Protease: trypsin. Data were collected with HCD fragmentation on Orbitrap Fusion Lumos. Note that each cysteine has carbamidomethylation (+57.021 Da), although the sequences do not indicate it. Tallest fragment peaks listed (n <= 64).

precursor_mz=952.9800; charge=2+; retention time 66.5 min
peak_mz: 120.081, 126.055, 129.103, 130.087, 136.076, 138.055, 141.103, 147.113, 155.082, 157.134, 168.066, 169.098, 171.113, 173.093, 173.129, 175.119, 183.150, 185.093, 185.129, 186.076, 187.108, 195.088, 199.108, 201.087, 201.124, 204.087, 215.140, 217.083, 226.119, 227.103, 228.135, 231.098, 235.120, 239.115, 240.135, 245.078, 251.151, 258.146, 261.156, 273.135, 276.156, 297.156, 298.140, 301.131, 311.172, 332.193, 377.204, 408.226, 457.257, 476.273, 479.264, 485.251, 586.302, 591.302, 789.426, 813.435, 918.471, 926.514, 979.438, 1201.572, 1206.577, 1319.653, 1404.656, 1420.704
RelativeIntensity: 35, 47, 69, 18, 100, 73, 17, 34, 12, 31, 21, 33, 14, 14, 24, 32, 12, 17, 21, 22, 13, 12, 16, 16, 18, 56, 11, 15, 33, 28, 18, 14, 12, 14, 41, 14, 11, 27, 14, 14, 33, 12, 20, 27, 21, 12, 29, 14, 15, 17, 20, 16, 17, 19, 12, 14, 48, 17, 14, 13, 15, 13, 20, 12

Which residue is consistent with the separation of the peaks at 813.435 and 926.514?
The residue matching the gap of 113.079 is leucine or isoleucine (L/I), residue mass 113.084.

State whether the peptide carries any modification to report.
Yes, it is modified: deamidation on N10 and deamidation on Q15.

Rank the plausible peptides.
{"AIYHTLNLCN[Deamidated]IDVTQ[Deamidated]K": "99%"}

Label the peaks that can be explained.
m/z 129.103: y1-H2O
m/z 130.087: y1-NH3
m/z 136.076: imm. Y
m/z 147.113: y1
m/z 157.134: a2
m/z 185.129: b2
m/z 258.146: y2-H2O
m/z 276.156: y2
m/z 377.204: y3
m/z 457.257: a4
m/z 476.273: y4
m/z 485.251: b4
m/z 586.302: b5
m/z 591.302: y5
m/z 813.435: b7
m/z 926.514: b8
m/z 979.438: y8
m/z 1201.572: b10
m/z 1206.577: y10
m/z 1319.653: y11
m/z 1420.704: y12

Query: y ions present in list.
y1, y2, y3, y4, y5, y8, y10, y11 and y12.